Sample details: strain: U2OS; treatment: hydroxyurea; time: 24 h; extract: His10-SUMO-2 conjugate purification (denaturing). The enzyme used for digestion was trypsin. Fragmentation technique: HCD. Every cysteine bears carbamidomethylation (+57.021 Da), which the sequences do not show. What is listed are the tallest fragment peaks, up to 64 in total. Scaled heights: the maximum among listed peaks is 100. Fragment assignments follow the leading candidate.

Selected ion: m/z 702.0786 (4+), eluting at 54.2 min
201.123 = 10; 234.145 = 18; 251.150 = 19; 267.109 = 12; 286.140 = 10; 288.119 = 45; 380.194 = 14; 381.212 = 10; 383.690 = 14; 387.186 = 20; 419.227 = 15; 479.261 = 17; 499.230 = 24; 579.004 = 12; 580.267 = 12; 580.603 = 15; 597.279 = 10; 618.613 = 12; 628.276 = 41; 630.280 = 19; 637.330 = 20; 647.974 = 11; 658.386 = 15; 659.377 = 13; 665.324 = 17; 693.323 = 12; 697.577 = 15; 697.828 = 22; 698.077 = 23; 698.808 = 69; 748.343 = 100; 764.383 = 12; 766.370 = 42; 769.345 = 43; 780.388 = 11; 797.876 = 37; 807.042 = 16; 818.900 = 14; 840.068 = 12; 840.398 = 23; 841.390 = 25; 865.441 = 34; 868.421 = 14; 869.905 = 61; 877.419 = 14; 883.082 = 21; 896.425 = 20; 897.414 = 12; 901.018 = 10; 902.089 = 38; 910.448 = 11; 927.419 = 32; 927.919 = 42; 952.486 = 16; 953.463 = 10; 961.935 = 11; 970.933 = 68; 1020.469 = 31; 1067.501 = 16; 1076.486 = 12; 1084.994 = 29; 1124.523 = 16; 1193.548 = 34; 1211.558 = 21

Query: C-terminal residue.
Lysine (K).

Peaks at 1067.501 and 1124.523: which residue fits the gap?
Delta = 57.022; match: glycine (G) (residue mass 57.021).

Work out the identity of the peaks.
234.145 → y2 +SK
381.212 → y3 +F
628.276 → y5 +SC
630.280 → y10 2+
698.808 → y11 2+ +H
748.343 → y12 2+ +V
499.230 → y12 3+
797.876 → y13 2+ +V
841.390 → y14 2+ +S
869.905 → y15 2+ +G
580.267 → y15 3+
927.419 → y16 2+ +N(deam)
618.613 → y16 3+
970.933 → y17 2+ +S
1020.469 → y18 2+ +V
1084.994 → y19 2+ +E
769.345 → y20 3+ +H
807.042 → y21 3+ +L
840.068 → y22 3+ +V
883.082 → y23 3+ +E
902.089 → y24 3+ +G
288.119 → b3 +TGE
387.186 → b4 +V
637.330 → b6 +LH
766.370 → b7 +E
383.690 → b7 2+
865.441 → b8 +V
1067.501 → b10 +SN(deam)
1124.523 → b11 +G
1211.558 → b12 +S
961.935 → y17-H2O 2+
1193.548 → b12-H2O
597.279 → b12-H2O 2+
697.577 → prec-H2O 4+
697.828 → prec-NH3 4+
251.150 → int(LH)
267.109 → int(HE)
286.140 → int(GEV)
380.194 → int(LHE)
479.261 → int(EVLH)
580.603 → y15 3+ isotope
698.077 → prec-NH3 4+ isotope
840.398 → y22 3+ isotope
927.919 → y16 2+ isotope

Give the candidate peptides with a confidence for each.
{"TGEVLHEVSN(deam)GSVVHRLCSDSCFSK": "very high, 99%"}

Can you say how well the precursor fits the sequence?
Referenced to the computed m/z of 702.0787, the error is -0.2 ppm.

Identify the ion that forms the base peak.
That peak, m/z 748.343, is y12 2+: the last 12 residues (VHRLCSDSCFSK), charge 2+.

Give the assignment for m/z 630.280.
At m/z 630.280 the ion is y10 2+, which denotes the last 10 residues (RLCSDSCFSK), charge 2+.